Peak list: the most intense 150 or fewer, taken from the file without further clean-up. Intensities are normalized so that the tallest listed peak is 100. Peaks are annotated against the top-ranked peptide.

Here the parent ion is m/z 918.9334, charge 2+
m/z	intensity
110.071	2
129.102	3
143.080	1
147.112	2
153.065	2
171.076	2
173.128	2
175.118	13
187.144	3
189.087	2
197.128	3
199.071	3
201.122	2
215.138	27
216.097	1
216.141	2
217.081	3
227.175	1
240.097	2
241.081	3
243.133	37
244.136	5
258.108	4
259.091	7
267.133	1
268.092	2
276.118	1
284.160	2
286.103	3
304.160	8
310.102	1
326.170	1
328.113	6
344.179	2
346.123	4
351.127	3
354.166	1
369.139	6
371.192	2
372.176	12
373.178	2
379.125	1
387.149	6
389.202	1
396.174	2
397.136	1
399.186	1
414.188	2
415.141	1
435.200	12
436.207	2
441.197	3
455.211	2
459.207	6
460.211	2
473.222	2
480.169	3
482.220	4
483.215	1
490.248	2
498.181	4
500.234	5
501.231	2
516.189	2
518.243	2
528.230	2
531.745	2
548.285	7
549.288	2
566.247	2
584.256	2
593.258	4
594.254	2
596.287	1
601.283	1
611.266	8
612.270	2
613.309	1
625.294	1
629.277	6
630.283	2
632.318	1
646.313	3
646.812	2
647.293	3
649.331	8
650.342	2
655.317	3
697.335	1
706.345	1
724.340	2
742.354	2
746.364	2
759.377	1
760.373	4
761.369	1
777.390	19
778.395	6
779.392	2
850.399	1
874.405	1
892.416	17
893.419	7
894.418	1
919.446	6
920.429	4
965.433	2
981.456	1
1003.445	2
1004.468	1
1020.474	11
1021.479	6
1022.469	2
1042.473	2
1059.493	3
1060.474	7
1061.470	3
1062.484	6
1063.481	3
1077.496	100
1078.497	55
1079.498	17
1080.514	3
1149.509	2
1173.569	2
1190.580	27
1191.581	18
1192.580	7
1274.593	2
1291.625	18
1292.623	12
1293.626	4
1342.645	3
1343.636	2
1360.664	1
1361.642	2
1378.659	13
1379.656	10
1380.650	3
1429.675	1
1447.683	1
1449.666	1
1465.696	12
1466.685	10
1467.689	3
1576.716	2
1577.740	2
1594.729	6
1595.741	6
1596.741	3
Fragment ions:
- y1 +R, 175.12
- y2 +E, 304.16
- y3 +M, 435.20
- y4 +L, 548.29
- y5 +T, 649.33
- y6 +Q, 777.39
- y7 +D, 892.42
- y8 +Q, 1020.47
- y9 +G, 1077.50
- y10 +I, 1190.58
- y11 +T, 1291.63
- y11++, 646.31
- y12 +S, 1378.66
- y13 +S, 1465.70
- y14 +E, 1594.73
- b2 +LE, 243.13
- b3 +E, 372.18
- b4 +S, 459.21
- b7 +STI, 760.37
- b10 +GQD, 1060.47
- y6-H2O, 759.38
- y7-H2O, 874.41
- y8-NH3, 1003.45
- y9-H2O, 1059.49
- y11-NH3, 1274.59
- y12-NH3, 1361.64
- y13-H2O, 1447.68
- y13-H2O++, 724.34
- y14-H2O, 1576.72
- b3-H2O, 354.17
- b4-H2O, 441.20
- b5-H2O, 528.23
- b6-H2O, 629.28
- b7-H2O, 742.35
- b10-H2O, 1042.47
- a2, 215.14
- a3, 344.18
- internal ST-H2O, 171.08
- internal ST, 189.09
- internal ES-H2O, 199.07
- internal ES, 217.08
- internal EE-H2O, 241.08
- internal SST-H2O, 258.11
- internal EE, 259.09
- internal SST, 276.12
- internal EES-H2O, 328.11
- internal EES, 346.12
- internal SSTI, 389.20
- a2 isotope, 216.14
- b2 isotope, 244.14
- b3 isotope, 373.18
- y3 isotope, 436.21
- b4 isotope, 460.21
- y4 isotope, 549.29
- b6-H2O isotope, 630.28
- y11++ isotope, 646.81
- b7 isotope, 761.37
- y6 isotope, 778.40
- y6 2nd isotope, 779.39
- y7 isotope, 893.42
- y7 2nd isotope, 894.42
- y8 isotope, 1021.48
- b10 isotope, 1061.47
- y9 isotope, 1078.50
- y9 2nd isotope, 1079.50
- y10 isotope, 1191.58
- y10 2nd isotope, 1192.58
- y11 isotope, 1292.62
- y11 2nd isotope, 1293.63
- y12 isotope, 1379.66
- y12 2nd isotope, 1380.65
- y14 isotope, 1595.74
- y14 2nd isotope, 1596.74
Proposed peptides:
* LEESSTIGQDQTLMER - 0.99
Modified residues: none; Matched intensity: 77%; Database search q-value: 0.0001; Species: Homo sapiens; Order taken from the database: L1-E2

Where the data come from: Sample organism: Homo sapiens. Experimental condition: strain: A549; material: cell lysate immunoprecipitate; genotype: FGFR3 overexpression; extract: anti-FLAG immunoprecipitation. The proteins were cleaved with trypsin. Fragmentation: HCD; instrument: Orbitrap Exploris 480.